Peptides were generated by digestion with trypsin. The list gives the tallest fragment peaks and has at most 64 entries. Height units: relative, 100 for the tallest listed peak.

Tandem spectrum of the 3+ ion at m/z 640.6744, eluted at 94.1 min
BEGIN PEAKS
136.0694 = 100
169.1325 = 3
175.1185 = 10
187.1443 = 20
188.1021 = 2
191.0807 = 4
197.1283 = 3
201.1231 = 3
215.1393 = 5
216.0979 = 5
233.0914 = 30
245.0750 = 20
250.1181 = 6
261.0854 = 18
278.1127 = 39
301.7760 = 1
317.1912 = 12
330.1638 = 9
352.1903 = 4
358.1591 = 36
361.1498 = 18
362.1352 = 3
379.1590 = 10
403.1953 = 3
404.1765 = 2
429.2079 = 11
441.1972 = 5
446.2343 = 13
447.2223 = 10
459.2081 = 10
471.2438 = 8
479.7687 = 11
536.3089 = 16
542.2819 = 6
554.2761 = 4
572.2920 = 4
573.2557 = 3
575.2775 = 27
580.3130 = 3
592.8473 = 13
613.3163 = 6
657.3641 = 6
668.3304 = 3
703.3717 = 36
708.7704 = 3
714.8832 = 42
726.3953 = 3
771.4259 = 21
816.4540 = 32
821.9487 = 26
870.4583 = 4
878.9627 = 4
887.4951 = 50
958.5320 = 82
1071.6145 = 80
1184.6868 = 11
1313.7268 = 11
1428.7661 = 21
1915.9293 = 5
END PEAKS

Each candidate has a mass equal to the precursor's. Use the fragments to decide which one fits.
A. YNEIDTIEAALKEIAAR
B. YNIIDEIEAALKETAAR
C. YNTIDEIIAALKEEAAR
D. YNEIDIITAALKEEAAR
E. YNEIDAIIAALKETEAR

C, namely YNTIDEIIAALKEEAAR. Matched b and y ions stand at 9 for A, 5 for B, 23 for C, 13 for D and 5 for E.

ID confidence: firm
Fragment matches:
y1	175.12
TI-CO internal	187.14
NT-CO internal	188.10
TI-H2O internal	197.13
TI internal	215.14
NT internal	216.10
DE internal	245.08
a2	250.12
b2-NH3	261.09
b2	278.11
y3	317.19
TID internal	330.16
y6++	352.19
IDE internal	358.16
b3-H2O	361.15
b3-NH3	362.14
b3	379.16
y4-NH3	429.21
y4	446.23
TIDE internal	459.21
IDEI internal	471.24
y9++	479.77
y10++	536.31
y5	575.28
y11++	592.85
y12++	657.36
y6	703.37
y13++	714.88
y14++	771.43
y7	816.45
y15++	821.95
y8-NH3	870.46
y16++	878.96
y8	887.50
y9	958.53
y10	1071.61
y11	1184.69
y12	1313.73
y13	1428.77